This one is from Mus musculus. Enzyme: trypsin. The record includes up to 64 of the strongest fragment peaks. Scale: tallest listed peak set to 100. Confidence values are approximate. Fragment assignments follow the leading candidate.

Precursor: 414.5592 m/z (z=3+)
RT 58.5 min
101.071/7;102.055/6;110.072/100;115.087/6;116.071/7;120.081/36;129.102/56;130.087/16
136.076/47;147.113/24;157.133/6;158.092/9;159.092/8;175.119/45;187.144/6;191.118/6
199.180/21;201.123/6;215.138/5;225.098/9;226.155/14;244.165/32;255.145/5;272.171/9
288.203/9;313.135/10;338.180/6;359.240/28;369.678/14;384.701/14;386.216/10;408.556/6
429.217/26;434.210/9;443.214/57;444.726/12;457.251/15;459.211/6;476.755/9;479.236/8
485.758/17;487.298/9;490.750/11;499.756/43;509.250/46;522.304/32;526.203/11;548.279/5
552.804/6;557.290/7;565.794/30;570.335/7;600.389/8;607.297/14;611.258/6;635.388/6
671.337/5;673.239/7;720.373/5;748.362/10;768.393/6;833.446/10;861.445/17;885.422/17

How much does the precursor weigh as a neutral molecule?
From (m/z − 1.00728) × 3 we get 1240.656 Da.

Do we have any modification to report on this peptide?
The answer is no.

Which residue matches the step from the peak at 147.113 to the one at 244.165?
The match is proline (P): gap 97.052, residue mass 97.053.

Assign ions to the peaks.
- 102.055: imm(E)
- 110.072: imm(H)
- 120.081: imm(F)
- 129.102: y1-H2O
- 130.087: y1-NH3
- 147.113: y1
- 225.098: b2
- 226.155: y2-H2O
- 244.165: y2
- 313.135: b5²⁺
- 369.678: b6²⁺
- 408.556: precursor-H2O³⁺
- 434.210: b7-H2O²⁺
- 443.214: b7²⁺
- 490.750: b8-H2O²⁺
- 499.756: b8²⁺
- 548.279: b9²⁺
- 552.804: y9²⁺
- 885.422: b7

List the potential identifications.
HSEDRLFLPK - 0.99

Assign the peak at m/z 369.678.
That's b6²⁺ at m/z 369.678, in other words the first 6 residues (HSEDRL), charge 2+.